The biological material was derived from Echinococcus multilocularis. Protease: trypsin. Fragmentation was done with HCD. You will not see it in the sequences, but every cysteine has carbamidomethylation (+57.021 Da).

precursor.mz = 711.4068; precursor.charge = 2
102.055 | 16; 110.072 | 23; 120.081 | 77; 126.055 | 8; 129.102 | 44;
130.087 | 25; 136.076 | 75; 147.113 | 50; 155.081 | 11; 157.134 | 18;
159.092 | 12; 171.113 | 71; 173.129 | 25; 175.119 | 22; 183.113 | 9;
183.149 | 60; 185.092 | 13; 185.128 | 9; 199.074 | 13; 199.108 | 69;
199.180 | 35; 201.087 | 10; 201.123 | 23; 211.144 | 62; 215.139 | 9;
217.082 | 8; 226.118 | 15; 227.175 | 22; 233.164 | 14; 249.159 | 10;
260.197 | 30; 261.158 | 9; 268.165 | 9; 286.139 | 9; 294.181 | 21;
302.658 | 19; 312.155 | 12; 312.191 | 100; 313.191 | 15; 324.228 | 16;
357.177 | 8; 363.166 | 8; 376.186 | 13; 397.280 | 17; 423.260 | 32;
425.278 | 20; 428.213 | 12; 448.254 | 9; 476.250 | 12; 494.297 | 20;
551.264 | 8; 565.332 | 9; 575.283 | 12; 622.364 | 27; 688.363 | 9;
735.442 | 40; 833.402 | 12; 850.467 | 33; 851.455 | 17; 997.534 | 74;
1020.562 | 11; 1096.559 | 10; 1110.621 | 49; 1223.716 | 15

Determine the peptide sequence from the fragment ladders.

The neutral mass is 1420.799 Da for the 2+ precursor at m/z 711.4068.

Reading the y ions from the C-terminus, with water plus a proton (19.018) as the start:
y1 147.113: +128.095 = K
y2 260.197: +113.084 = L/I
y3 423.260: +163.063 = Y
y4 494.297: +71.037 = A
y5 565.332: +71.035 = A
y7 735.442: +170.110 = a mass that would fit A + V, or G + L/I
y8 850.467: +115.025 = D
y9 997.534: +147.067 = F
y10 1110.621: +113.087 = L/I
Going from the last y ion to the whole peptide (MH+): 311.19 = residues not identified by this step

b series read N-terminus first; origin at a proton (1.007):
b2 199.108: +198.101 = a mass that would fit P + T
b3 312.191: +113.083 = L/I
b4 425.278: +113.087 = L/I

The steps fix [198.101 Da]LLFD[170.110 Da]AAYLK, where a mass stands for residues that they leave open. Each L may be isoleucine.

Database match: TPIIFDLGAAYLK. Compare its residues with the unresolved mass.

198.101 = TP (calculated 198.100)
170.110 = LG (calculated 170.106)
Total: 1420.797 Da calculated, 1420.799 Da from the precursor.

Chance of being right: 99%
Fragment matches:
147.11 → y1+
260.20 → y2+
423.26 → y3+
494.30 → y4+
565.33 → y5+
735.44 → y7+
850.47 → y8+
997.53 → y9+
1110.62 → y10+
199.11 → b2+
312.19 → b3+
425.28 → b4+
129.10 → y1-H2O+
130.09 → y1-NH3+
294.18 → b3-H2O+
171.11 → a2+
397.28 → a4+
183.15 → internal PI-CO
199.18 → internal II-CO
211.14 → internal PI
227.18 → internal II
233.16 → internal IF-CO
261.16 → internal IF
286.14 → internal DLG
324.23 → internal PII
357.18 → internal DLGA
363.17 → internal GAAY
376.19 → internal IFD
120.08 → F immonium
136.08 → Y immonium